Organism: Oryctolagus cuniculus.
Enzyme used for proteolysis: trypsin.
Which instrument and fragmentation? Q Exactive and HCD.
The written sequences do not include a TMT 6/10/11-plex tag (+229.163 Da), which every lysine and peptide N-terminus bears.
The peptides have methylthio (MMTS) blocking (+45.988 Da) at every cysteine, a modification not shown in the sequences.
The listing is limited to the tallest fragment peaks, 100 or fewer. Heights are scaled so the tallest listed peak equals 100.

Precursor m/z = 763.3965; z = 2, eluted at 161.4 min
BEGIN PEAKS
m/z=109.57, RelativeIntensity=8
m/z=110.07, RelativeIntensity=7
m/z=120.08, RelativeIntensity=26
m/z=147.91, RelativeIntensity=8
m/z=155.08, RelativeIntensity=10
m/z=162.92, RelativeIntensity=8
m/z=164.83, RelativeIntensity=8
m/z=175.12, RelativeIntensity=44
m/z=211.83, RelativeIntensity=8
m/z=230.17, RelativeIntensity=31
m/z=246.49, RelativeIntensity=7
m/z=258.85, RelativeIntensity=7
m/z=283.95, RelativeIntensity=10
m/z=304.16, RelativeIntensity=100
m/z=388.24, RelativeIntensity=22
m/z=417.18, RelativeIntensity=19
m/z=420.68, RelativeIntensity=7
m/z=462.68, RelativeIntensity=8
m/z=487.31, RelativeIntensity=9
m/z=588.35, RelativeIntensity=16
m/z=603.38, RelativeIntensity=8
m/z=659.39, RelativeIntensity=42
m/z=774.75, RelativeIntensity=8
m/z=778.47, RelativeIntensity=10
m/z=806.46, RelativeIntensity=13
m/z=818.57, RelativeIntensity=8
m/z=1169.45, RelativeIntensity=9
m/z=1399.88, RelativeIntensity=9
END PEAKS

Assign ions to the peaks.
y1 = 175.12 | y2 = 304.16 | b2 = 388.24 | b3 = 487.31 | b4 = 588.35 | b5 = 659.39 | b6 = 806.46 | a6 = 778.47 | int. PG = 155.08 | int. PGFD = 417.18 | immonium F = 120.08 | tag ion = 230.17

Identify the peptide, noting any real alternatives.
GTVTAFPGFDER
Estimated probability: 99%

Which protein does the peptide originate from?
Annexin (ANXA5, G1TED6), residues 7 to 18.

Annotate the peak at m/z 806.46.
Peak m/z 806.46 -> b6: the first 6 residues (GTVTAF), charge 1+.

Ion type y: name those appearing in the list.
y1 and y2.

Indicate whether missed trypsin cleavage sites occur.
Count: 0.